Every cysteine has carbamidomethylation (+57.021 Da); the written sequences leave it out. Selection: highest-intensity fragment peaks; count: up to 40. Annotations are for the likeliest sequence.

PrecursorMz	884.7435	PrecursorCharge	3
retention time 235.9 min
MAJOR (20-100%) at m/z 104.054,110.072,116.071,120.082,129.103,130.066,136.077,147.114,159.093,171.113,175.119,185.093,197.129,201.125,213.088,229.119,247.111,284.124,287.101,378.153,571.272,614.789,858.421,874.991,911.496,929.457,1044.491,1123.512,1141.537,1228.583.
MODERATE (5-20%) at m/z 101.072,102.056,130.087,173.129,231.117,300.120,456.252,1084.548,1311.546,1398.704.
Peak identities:
y1 +K: 147.11
y8: 858.42
y9 +A: 929.46
y10 +D: 1044.49
y11 +P: 1141.54
y11++: 571.27
y12 +S: 1228.58
y12++: 614.79
b2 +MV: 231.12
b3 +M(+15.99): 378.15
b9: 1123.51
b11 +MG: 1311.55
y1-H2O: 129.10
y1-NH3: 130.09
internal-GL: 171.11
internal-LS-CO: 173.13
internal-PS: 185.09
internal-LS: 201.13
internal-PD: 213.09
internal-DL: 229.12
internal-VM(+15.99): 247.11
internal-PDA: 284.12
internal-SPD: 300.12
imm(E): 102.06
imm(M): 104.05
imm(F): 120.08
imm(W): 159.09
Candidate: MVM(+15.99)PSWFDLMGLSPDAPEDEAGIK (prob. 65%); else M(+15.99)VMPSWFDLMGLSPDAPEDEAGIK (prob. 25%)
Neutral mass: 2651.209 Da

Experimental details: The sample was prepared from Homo sapiens. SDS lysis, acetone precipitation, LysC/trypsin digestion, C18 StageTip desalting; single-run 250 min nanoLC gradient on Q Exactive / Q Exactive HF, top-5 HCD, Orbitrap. Proteins were cut into peptides with trypsin. MS2 fragmentation method: HCD.